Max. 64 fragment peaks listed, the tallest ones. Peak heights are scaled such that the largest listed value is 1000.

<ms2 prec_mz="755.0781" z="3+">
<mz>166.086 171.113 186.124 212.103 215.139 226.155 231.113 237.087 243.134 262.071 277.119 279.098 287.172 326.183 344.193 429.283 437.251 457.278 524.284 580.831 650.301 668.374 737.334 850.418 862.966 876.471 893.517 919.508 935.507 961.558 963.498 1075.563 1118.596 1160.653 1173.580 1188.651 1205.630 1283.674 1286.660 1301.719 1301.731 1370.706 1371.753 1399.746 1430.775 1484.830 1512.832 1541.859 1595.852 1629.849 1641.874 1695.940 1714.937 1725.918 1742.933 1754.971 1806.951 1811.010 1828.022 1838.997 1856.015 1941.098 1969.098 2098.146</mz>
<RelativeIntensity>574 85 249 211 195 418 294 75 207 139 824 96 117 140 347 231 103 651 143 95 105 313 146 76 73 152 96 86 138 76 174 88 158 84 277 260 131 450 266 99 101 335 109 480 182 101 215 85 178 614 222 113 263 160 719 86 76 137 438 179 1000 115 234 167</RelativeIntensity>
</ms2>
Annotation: y1 at 166.086; y11 at 1283.674; y12 at 1370.706; y14 at 1595.852; y16 at 1806.951; b3 at 287.172; b4 at 344.193; b5 at 457.278; b7 at 668.374; b9 at 893.517; b16 at 1629.849; b17 at 1742.933; b18 at 1856.015; b19 at 1969.098; b20 at 2098.146; y2-H2O at 277.119; b4-H2O at 326.183; b17-NH3 at 1725.918; b17-H2O++ at 862.966; b18-NH3 at 1838.997; b18-H2O++ at 919.508; a5 at 429.283; a17 at 1714.937; a18 at 1828.022; a19 at 1941.098; internal GL at 171.113; internal GK at 186.124; internal PN at 212.103; internal IE-CO at 215.139; internal PK at 226.155; internal IE at 243.134; internal PNPK at 437.251; internal PNPKS at 524.284; internal PSHRGD at 650.301
Call: TGKGLPNPKSPSHRGDLIIEF (confidence 0.99)
PTMs: none
Calculated monoisotopic mass: 2262.2121 Da
Error: +0.2 ppm
Explained intensity: 68%
Bond coverage: 11 of 20
Protein: DnaJ homolog subfamily B member 13 (dnj-13, Q20774)
Species: Caenorhabditis elegans
Neutral mass: 2262.212 Da
Order not fixed by the main ion series: T1-K3, P6-N7, P8-K9, P11-D16

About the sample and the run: Biological source: Caenorhabditis elegans. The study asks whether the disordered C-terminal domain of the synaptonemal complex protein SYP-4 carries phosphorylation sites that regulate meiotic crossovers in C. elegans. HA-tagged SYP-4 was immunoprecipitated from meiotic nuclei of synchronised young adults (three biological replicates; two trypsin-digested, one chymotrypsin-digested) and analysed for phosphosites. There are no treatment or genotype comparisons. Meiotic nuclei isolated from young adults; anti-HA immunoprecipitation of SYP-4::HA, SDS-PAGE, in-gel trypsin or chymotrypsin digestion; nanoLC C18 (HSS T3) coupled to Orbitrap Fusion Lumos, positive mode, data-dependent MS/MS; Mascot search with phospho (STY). Sample details: strain: syp-4::ha(ie29); gfp::cosa-1(meIs8); genotype: HA-tagged SYP-4, GFP-tagged COSA-1; material: meiotic nuclei from germline; time: young adult (48 hours after L1); medium: peptone-enriched nematode growth medium with E. coli OP50; treatment: bait: anti-HA antibody (SYP-4::HA); extract: anti-HA immunoprecipitation, in-gel digestion. The proteins underwent chymotrypsin digestion.